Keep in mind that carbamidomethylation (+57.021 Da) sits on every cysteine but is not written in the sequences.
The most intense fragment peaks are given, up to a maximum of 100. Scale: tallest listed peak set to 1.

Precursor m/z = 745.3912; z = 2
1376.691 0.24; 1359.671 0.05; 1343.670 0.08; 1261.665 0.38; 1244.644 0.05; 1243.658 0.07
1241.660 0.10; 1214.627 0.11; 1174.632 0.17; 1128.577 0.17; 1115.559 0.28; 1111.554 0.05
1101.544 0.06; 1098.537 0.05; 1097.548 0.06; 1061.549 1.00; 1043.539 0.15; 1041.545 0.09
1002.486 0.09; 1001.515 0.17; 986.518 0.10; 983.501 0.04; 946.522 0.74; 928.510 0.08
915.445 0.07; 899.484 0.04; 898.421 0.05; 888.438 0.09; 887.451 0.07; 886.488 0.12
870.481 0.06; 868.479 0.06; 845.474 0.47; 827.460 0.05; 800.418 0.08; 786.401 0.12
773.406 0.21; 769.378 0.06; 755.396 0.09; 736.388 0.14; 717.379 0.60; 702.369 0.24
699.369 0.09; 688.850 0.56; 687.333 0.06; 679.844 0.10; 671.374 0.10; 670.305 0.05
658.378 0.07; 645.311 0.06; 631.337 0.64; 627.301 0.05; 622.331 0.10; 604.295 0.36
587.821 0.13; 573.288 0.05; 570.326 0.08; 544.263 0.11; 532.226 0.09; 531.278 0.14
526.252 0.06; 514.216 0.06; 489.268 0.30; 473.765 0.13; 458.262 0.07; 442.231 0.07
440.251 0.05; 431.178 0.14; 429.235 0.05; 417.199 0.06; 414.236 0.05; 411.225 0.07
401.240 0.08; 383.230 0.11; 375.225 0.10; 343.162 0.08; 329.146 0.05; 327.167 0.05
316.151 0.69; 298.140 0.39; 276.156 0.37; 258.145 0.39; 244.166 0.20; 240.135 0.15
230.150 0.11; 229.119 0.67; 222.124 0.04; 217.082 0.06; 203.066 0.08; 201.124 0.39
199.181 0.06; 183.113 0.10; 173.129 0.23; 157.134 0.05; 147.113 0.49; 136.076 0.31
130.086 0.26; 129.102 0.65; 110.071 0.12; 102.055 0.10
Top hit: IDSLDTKIN(deam)NVEK [98%]
PTMs: deamidation on N9
Calculated monoisotopic mass: 1488.7672 Da
Bonds covered: 12 of 12
Precursor neutral mass: 1488.768 Da
Fragment ions: 102.06 = imm. E, 129.10 = y1-H2O, 130.09 = y1-NH3, 147.11 = y1, 201.12 = a2, 203.07 = int DS, 217.08 = int DT, 229.12 = b2, 230.15 = int TK, 258.15 = y2-H2O, 276.16 = y2, 298.14 = b3-H2O, 316.15 = b3, 329.15 = int N(deam)NV, 343.16 = int IN(deam)N, 375.23 = y3, 401.24 = a4, 411.23 = b4-H2O, 414.24 = y7-H2O++, 417.20 = int SLDT, 429.24 = b4, 431.18 = int DSLD, 442.23 = int IN(deam)NV, 458.26 = int LDTK, 473.77 = y8++, 489.27 = y4, 526.25 = b5-H2O, 531.28 = y9++, 544.26 = b5, 587.82 = y10++, 604.30 = y5, 622.33 = y11-H2O++, 627.30 = b6-H2O, 631.34 = y11++, 645.31 = b6, 679.84 = y12-H2O++, 688.85 = y12++, 699.37 = y6-H2O, 717.38 = y6, 736.39 = precursor-H2O++, 755.40 = b7-H2O, 773.41 = b7, 827.46 = y7-H2O, 845.47 = y7, 868.48 = b8-H2O, 886.49 = b8, 928.51 = y8-H2O, 946.52 = y8, 983.50 = b9-H2O, 1001.52 = b9, 1043.54 = y9-H2O, 1061.55 = y9, 1097.55 = b10-H2O, 1098.54 = b10-NH3, 1115.56 = b10, 1174.63 = y10, 1214.63 = b11, 1243.66 = y11-H2O, 1244.64 = y11-NH3, 1261.67 = y11, 1343.67 = b12, 1359.67 = y12-NH3, 1376.69 = y12

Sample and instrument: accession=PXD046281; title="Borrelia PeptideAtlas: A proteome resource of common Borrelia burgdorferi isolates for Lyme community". In terms of species, the sample is from Borreliella burgdorferi. Sample details: run type: fraction series; strain: B31-5A4; extract: total proteome, high pH reversed-phase fractionation; fraction: fraction 7.